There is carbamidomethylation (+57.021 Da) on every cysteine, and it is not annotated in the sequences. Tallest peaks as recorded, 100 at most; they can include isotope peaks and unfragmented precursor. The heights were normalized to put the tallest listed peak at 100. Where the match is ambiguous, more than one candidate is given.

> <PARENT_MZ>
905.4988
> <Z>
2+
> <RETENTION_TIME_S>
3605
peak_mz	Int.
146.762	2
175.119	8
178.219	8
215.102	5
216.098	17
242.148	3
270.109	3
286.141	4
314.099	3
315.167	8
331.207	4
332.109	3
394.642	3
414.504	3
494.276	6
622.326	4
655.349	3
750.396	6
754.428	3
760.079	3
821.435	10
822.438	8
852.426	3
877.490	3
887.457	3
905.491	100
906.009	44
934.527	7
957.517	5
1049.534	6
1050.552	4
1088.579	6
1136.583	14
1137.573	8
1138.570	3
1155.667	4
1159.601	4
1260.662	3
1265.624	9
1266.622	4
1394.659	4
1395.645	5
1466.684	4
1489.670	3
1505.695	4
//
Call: LQLYHVVPSAEELRR [90%]
Formula: C81H132N24O23 | Mass error: -3.7 ppm | Matched intensity: 7% | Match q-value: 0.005 | Protein match: Rho guanine nucleotide exchange factor 37 (ARHGEF37, A1IGU5) | Residues: 564-578
Ion assignments: 175.119 y1, 957.517 y8, 1155.667 y10, 242.148 b2, 655.349 b5, 754.428 b6

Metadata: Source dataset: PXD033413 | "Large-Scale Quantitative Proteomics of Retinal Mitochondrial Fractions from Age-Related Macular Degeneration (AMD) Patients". Material from Homo sapiens was analysed. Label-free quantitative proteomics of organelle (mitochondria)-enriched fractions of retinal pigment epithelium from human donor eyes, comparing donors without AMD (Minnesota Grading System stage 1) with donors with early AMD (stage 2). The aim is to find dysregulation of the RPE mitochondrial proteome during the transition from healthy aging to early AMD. Conditions of this sample: material: retinal pigment epithelium, organelle-enriched fraction; clinical group: no AMD (Minnesota Grading System stage 1). The sample was digested using trypsin. What were the spectra measured on? Orbitrap Fusion Lumos.